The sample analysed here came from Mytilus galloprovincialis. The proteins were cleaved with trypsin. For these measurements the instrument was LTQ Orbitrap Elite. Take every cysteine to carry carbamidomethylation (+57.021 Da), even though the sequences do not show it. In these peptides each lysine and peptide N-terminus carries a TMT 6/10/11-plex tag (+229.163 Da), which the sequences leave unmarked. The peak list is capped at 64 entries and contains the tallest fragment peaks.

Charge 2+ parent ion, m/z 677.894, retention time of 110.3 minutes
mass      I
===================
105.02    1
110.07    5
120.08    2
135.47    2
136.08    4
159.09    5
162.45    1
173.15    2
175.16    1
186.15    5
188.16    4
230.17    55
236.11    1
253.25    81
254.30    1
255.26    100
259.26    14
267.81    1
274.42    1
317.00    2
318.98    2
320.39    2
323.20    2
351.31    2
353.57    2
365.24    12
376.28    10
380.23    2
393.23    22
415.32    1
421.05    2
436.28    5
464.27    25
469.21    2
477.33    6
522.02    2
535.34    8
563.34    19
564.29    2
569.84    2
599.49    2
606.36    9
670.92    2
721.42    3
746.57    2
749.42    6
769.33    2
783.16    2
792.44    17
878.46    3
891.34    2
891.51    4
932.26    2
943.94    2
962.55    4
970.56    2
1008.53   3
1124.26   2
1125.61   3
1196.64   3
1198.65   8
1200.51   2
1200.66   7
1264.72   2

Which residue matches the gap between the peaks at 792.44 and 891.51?
The distance between the peaks is 99.07, which fits the residue mass of valine (V), 99.07.

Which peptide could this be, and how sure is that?
YAVWETK
Confidence: confident, 99%
Other possibilities: n/a

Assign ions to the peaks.
136.08: Imm-Y; 159.09: Imm-W; 230.17: cleaved tag; 365.24: a1+; 376.28: y1+; 393.23: b1+; 436.28: a2+; 464.27: b2+; 477.33: y2+; 535.34: a3+; 563.34: b3+; 606.36: y3+; 721.42: a4+; 749.42: b4+; 792.44: y4+; 878.46: b5+; 891.51: y5+; 962.55: y6+

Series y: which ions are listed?
y1, y2, y3, y4, y5 and y6.

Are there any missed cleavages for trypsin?
Zero missed sites.

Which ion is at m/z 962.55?
The peak at m/z 962.55 comes from y6+, that is, the last 6 residues (AVWETK), charge 1+.

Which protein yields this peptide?
Uncharacterized protein (MGAL_10B090098, A0A8B6EVL5), residues 36 to 42.